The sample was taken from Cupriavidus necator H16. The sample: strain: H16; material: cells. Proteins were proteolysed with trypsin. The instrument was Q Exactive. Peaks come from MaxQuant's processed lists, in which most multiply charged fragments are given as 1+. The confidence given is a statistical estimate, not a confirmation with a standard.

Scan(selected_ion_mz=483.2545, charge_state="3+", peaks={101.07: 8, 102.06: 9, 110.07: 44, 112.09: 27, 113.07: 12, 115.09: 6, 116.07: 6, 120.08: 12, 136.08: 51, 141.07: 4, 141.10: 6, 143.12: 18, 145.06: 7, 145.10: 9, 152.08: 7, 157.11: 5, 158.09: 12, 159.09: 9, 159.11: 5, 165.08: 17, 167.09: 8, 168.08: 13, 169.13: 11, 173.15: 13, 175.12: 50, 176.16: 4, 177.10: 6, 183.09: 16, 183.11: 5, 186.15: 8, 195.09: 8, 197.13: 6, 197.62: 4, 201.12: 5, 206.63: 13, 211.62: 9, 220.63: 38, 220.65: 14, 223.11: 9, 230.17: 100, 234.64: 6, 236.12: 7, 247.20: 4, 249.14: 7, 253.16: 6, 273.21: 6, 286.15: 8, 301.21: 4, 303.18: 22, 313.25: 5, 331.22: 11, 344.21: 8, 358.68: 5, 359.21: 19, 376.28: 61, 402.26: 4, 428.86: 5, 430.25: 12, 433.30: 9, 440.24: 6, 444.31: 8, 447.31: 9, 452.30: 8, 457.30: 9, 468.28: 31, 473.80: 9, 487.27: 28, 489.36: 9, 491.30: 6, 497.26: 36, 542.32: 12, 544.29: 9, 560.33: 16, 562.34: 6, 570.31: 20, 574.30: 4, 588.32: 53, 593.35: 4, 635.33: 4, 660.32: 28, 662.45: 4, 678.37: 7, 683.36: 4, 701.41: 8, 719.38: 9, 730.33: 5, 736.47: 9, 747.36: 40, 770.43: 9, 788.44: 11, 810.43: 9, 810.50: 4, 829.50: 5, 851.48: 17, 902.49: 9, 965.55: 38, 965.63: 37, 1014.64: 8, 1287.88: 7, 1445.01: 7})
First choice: (+229.16)-EAGTLSYGHQR
Assignment confidence: 0.99
Not ruled out: nothing close
Modifications: a TMT 6/10/11-plex tag on the N-terminus; Theoretical neutral mass: 1446.7418 Da; Mass error: -0.1 ppm; Explained intensity: 47%; Source protein: ABC transporter ATP-binding protein (livG1, Q0K8G6); Neutral mass: 1446.742 Da; Residues the ladder does not order: none
Fragment annotation: y1 +R at 175.12, y2 +Q at 303.18, y3 +H at 440.24, y4 +G at 497.26, y4++ at 249.14, y5 +Y at 660.32, y6 +S at 747.36, b1 +(+229.16)-E at 359.21, b2 +A at 430.25, b3 +G at 487.27, b4 +T at 588.32, b5 +L at 701.41, b6 +S at 788.44, y1-H2O at 157.11, y1-NH3 at 158.09, y2-NH3 at 286.15, y6-NH3 at 730.33, b4-H2O at 570.31, b6-H2O at 770.43, a1 at 331.22, a2 at 402.26, a4 at 560.33, immonium Q at 101.07, immonium E at 102.06, immonium H at 110.07, immonium R-NH3 at 112.09, immonium Y at 136.08, tag ion at 230.17